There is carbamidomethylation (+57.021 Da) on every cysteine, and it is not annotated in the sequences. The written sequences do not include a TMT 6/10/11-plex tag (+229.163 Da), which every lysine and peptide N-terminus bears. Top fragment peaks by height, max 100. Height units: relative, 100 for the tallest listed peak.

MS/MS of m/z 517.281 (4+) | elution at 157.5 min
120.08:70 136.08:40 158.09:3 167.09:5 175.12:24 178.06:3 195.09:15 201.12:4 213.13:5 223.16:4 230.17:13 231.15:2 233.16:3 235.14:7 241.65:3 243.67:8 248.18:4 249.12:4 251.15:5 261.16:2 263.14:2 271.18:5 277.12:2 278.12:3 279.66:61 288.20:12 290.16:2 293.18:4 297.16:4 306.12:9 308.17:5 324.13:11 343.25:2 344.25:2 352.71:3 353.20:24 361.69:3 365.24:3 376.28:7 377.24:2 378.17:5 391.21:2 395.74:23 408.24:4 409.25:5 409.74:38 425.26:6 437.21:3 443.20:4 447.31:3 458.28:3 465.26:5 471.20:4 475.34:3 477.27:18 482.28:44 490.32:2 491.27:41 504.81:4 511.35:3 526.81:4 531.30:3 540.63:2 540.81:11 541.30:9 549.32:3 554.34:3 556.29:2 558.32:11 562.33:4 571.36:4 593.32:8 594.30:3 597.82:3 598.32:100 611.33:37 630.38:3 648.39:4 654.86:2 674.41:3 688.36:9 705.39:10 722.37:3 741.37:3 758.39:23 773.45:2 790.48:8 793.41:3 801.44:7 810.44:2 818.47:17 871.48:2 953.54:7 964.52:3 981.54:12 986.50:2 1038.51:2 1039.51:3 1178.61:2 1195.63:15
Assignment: RGDFIYVDIFEGHLR
ID confidence: 99%
Not ruled out: none close
Calculated monoisotopic mass: 2065.0948 Da
Share of listed intensity explained: 82%
Cleavages seen: 12 of 14
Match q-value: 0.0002
Order not fixed by the main ion series: R1-D3
Peaks accounted for:
* 120.08 = imm F
* 136.08 = imm Y
* 158.09 = y1-NH3
* 167.09 = internal GH-CO
* 175.12 = y1
* 195.09 = internal GH
* 213.13 = y3^2
* 223.16 = internal HL-CO
* 230.17 = tag ion
* 233.16 = internal FI-CO
* 235.14 = internal YV-CO
* 241.65 = y4^2
* 249.12 = internal FE-CO
* 251.15 = internal HL
* 261.16 = internal FI
* 263.14 = internal YV
* 271.18 = y2-NH3
* 277.12 = internal FE
* 279.66 = b3^2
* 288.20 = y2
* 297.16 = y5-H2O^2
* 306.12 = internal EGH-H2O
* 308.17 = internal GHL
* 324.13 = internal EGH
* 353.20 = b4^2
* 378.17 = internal YVD
* 408.24 = y3-NH3
* 409.74 = b5^2
* 425.26 = y3
* 437.21 = internal EGHL
* 465.26 = y4-NH3
* 471.20 = internal FEGH
* 482.28 = y4
* 491.27 = b6^2
* 540.81 = b7^2
* 541.30 = b3-NH3
* 558.32 = b3
* 593.32 = y5-H2O
* 594.30 = y5-NH3
* 598.32 = b8^2
* 611.33 = y5
* 654.86 = b9^2
* 688.36 = b4-NH3
* 705.39 = b4
* 741.37 = y6-NH3
* 758.39 = y6
* 790.48 = a5
* 801.44 = b5-NH3
* 818.47 = b5
* 871.48 = y7
* 953.54 = a6
* 964.52 = b6-NH3
* 981.54 = b6
* 986.50 = y8
* 1178.61 = b8-NH3
* 1195.63 = b8

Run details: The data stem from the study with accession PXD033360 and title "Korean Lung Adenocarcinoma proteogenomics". Sample species: Homo sapiens. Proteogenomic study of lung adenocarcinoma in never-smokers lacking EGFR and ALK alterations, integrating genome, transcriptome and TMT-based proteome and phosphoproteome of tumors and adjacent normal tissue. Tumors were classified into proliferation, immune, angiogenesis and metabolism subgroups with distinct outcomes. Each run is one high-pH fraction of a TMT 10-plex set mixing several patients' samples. Experimental condition: material: lung tissue; clinical group: never-smoker lung adenocarcinoma without EGFR or ALK alteration; extract: tryptic peptides, high-pH reversed-phase fraction, global proteome; fraction: 1. Enzymatic digestion was performed using trypsin. The fragmentation method was HCD, and the measurements were made on Q Exactive.